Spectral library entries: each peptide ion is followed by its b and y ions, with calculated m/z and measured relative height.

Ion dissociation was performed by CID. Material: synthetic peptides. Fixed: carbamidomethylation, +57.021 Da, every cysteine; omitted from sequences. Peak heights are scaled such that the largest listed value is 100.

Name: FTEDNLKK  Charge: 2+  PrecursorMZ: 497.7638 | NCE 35
147.113 4 (y1+); 249.123 30 (b2+); 251.671 2 (y4++); 275.208 7 (y2+); 373.706 12 (y6++); 378.166 4 (b3+)
388.292 3 (y3+); 424.711 54 (b7++); 502.335 5 (y4+); 607.236 3 (b5+); 617.362 28 (y5+); 720.320 9 (b6+)
746.404 100 (y6+); 847.452 25 (y7+); 848.415 17 (b7+)

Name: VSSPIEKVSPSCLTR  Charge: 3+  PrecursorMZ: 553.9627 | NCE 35
187.108 5 (b2+); 367.187 29 (y6++); 410.703 14 (y7++); 464.261 10 (b9++); 588.806 10 (y10++); 645.348 10 (y11++)
692.861 10 (b13++); 693.874 100 (y12++); 733.366 24 (y6+); 737.390 100 (y13++); 780.906 33 (y14++); 820.398 5 (y7+)
927.515 10 (b9+)

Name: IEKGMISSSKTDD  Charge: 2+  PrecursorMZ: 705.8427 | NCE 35
243.134 13 (b2+); 336.691 1 (b6++); 350.119 5 (y3+); 371.229 2 (b3+); 380.207 1 (b7++); 428.250 4 (b4+)
467.239 2 (b9++); 478.214 1 (y4+); 520.732 4 (y10++); 531.287 11 (b10++); 559.291 23 (b5+); 565.246 6 (y5+)
581.810 8 (b11++); 584.779 100 (y11++); 639.324 70 (b12++); 649.301 10 (y12++); 652.278 20 (y6+); 672.375 29 (b6+)
739.310 41 (y7+); 759.407 5 (b7+); 846.439 6 (b8+); 852.395 15 (y8+); 933.471 6 (b9+); 983.435 9 (y9+)
1040.456 51 (y10+); 1061.566 11 (b10+); 1162.614 1 (b11+); 1168.551 11 (y11+)